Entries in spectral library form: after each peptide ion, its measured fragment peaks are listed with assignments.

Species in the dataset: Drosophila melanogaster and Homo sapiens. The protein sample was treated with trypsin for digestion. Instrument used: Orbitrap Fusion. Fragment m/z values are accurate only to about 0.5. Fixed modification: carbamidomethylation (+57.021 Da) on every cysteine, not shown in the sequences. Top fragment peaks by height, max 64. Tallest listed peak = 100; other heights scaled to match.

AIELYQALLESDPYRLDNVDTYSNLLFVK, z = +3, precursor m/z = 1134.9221
136.1 13 Y immonium
147.0 16 y1
157.0 66 a2
185.1 76 b2
186.1 11
215.1 14
243.2 15
244.1 11
314.1 87 b3
315.0 17
328.1 11
382.1 11
384.0 11
393.1 39 y3
393.9 10 y3 13C
427.1 47 b4
477.2 13
481.1 10
498.1 14
506.2 21 y4
559.5 12
562.4 16
587.2 14
589.1 12
590.1 24 b5
604.9 11
611.2 10
624.9 10
626.2 12
640.2 12
645.1 18
676.2 18
695.3 11
733.3 15 y6
739.1 16
771.8 18
789.4 29 b7
846.5 11
850.8 13
874.2 14
877.5 11
902.3 30 b8
932.8 18
964.1 16
969.0 20
980.8 11 y16++
998.4 11
1020.5 11
1029.2 100 y17++
1030.0 29
1045.3 11
1086.7 28 y18++
1087.3 13
1089.4 11
1115.8 18
1128.5 13
1130.1 45 y19++
1131.0 21
1131.7 11
1194.7 37 y20++
1195.6 34
1251.4 23 y21++
1308.0 20 y22++
1408.2 11
Estimated confidence: 0.99

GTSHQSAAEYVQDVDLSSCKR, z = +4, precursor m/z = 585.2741
120.2 82
129.2 84
130.2 17
136.1 94 Y immonium
147.1 19
175.2 24 y1
187.2 27
201.2 21
215.2 18
226.2 25
228.2 18
235.2 28
243.2 17
244.2 27
274.5 17
326.2 20
343.2 25
356.3 18
361.4 17
375.6 17 y6++
433.4 20
436.5 17
441.1 20
463.2 21 y3
483.0 33
484.0 24
501.0 23
540.4 40 y9++
550.3 21 y4
576.5 42
577.3 28
593.3 18
595.5 100
596.4 49
598.2 17 b6
604.4 64 y10++
605.4 21
614.4 37
615.3 19
637.3 45 y5
638.2 21 y5 13C
651.3 17 b7-H2O
653.6 29 y11++
654.4 35
669.4 55
670.4 37
678.4 22
704.3 17
714.3 27
735.2 21 y12++
735.9 20
740.2 38 b8
750.3 26 y6
751.5 20
835.3 20 y14++
865.3 42 y7
866.3 20 y7 13C
869.3 49 b9
870.3 27 b9 13C
872.3 77
873.3 46
964.4 20 y8
1032.3 17 b10
1079.4 23 y9
Estimated confidence: 0.99

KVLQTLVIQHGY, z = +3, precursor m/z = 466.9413
110.3 28
129.3 24
130.3 10
147.3 18
167.2 11
183.3 9
185.3 36
187.3 10
195.2 24
197.3 10
212.3 17
213.3 15
221.2 16
242.3 13
248.2 13
249.2 24
260.3 11
262.8 14
266.2 12
268.4 10
276.8 30
285.5 11
306.2 11
309.3 14 y5++
310.6 12
319.4 19
323.3 10
325.3 12
341.3 24 b3
343.3 19
351.1 9
358.4 20
376.2 100 y3
377.2 17 y3 13C
379.2 21
407.3 10
410.4 10
424.3 10
442.3 9
450.3 14
452.3 11 b4-NH3
469.2 28 b4
478.3 14
486.2 24 y4-H2O
487.2 37 y4-NH3
504.2 22 y4
535.2 17
542.4 9 a5
549.2 11
552.3 53 b5-H2O
553.3 29
570.3 58 b5
571.3 14 b5 13C
617.3 51 y5
618.3 15 y5 13C
665.4 12 b6-H2O
666.3 11
683.4 29 b6
684.3 10 b6 13C
716.3 55 y6
717.3 19 y6 13C
782.4 9 b7
820.3 9
829.4 14 y7
Estimated confidence: 0.99

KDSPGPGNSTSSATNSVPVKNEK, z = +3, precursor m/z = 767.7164
129.1 63 y1-H2O
325.1 18
331.2 16 b3
357.6 70 y6++
368.1 16
390.1 16 y3
407.3 20 y7++
443.0 13
462.9 29
485.3 14 b5
503.3 14
517.5 16
518.4 13
540.7 16
544.1 16
549.2 19
558.2 25 b12++ or y10++
566.9 14
571.3 20
575.9 23
593.5 25
595.4 17
600.9 16
617.6 23 y5
618.8 13
628.7 18
634.3 13
635.1 18
637.2 18 y12++
653.1 16
667.7 29
680.9 19 y13++
713.3 25
714.3 100 y6
715.3 34 y6 13C
719.1 14
728.9 34
732.2 14
734.9 67
735.9 22
738.4 18
751.3 18
756.3 14
761.7 38 precursor-H2O+++
763.3 20
788.2 27
795.8 14
812.6 14
813.4 16 y7
817.5 19
818.2 15
843.0 22 b18++
868.4 23
888.5 29
893.6 16
910.1 18
911.5 22
929.2 13
937.5 15 y19++
986.0 19 y20++
1014.5 15 y9
1028.3 16
1091.5 14
1097.4 17
Estimated confidence: 0.99

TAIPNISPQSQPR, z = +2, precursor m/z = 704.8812
120.1 11
129.1 8
130.1 9
145.0 7 a2
147.0 5
157.1 6 y1-H2O
159.1 19
167.0 4
170.1 5
173.1 30 b2
175.1 6 y1
183.1 6
184.1 5
185.1 5
201.1 5
202.1 8
212.1 44
213.1 4
216.1 4
226.1 5
241.1 5
244.1 4
272.1 10 y2
273.1 5
286.2 7 b3
297.1 7
299.0 5
316.2 5
325.2 26
343.1 5
356.5 8
367.1 4
371.1 6
372.2 4
394.1 6
395.1 6
400.2 5
403.2 7
412.2 16
438.2 4
487.2 7 y4
497.2 5 b5
553.7 10
562.4 100 y10++
563.4 4
610.3 5 b6
618.7 12 y11++
669.9 4
672.2 5
712.3 64 y6
713.3 19 y6 13C
799.3 56 y7
800.3 19 y7 13C
845.5 8
854.4 6
890.9 4
904.5 6 b9-H2O
905.3 5
912.4 26 y8
913.4 11 y8 13C
1026.4 15 y9
1027.4 8 y9 13C
1123.5 67 y10
1124.5 37 y10 13C
Estimated confidence: 0.99